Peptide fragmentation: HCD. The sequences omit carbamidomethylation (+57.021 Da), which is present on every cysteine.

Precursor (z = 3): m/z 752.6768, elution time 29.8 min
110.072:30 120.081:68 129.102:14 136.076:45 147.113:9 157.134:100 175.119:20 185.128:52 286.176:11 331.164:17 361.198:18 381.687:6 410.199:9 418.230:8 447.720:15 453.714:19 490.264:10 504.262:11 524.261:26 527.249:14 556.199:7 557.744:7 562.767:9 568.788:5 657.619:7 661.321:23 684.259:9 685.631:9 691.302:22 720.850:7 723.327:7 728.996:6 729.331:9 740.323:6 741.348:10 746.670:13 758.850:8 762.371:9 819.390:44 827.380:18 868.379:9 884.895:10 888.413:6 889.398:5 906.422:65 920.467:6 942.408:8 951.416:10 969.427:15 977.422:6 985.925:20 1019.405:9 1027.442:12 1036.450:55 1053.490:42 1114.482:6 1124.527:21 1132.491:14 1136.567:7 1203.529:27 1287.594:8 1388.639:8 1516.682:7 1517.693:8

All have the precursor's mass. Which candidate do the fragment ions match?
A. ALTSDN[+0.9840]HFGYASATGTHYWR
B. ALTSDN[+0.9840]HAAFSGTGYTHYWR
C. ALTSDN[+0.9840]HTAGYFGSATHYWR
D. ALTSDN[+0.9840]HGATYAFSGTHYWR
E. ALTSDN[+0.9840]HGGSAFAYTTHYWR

Answer: D
Per candidate, the matched b and y ions number 19 for A, 18 for B, 22 for C, 30 for D and 17 for E.

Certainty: 99%
Assigned peaks:
157.134  a2
120.081  imm F
906.422  y7
1036.450  y18++
185.128  b2
136.076  imm Y
819.390  y6
1053.490  y8
110.072  imm H
1203.529  b12
524.261  y3
661.321  y4
691.302  y18+++
1124.527  y9
985.925  y17++
175.119  y1
453.714  y7++
361.198  y2
827.380  y14++
331.164  y4++
969.427  b10
527.249  y8++
1132.491  b11
746.670  precursor-H2O+++
1027.442  y18-H2O++
286.176  b3
884.895  y15++
951.416  b10-H2O
729.331  y19+++ M+1
762.371  y5
410.199  y6++
868.379  b9
562.767  y9++
758.850  y13++
1388.639  y11
1287.594  y10
942.408  y16++
657.619  y17+++
557.744  b11-H2O++
740.323  b7
888.413  y7-H2O
1114.482  b11-H2O
728.996  y19+++
381.687  y5++
889.398  y7-NH3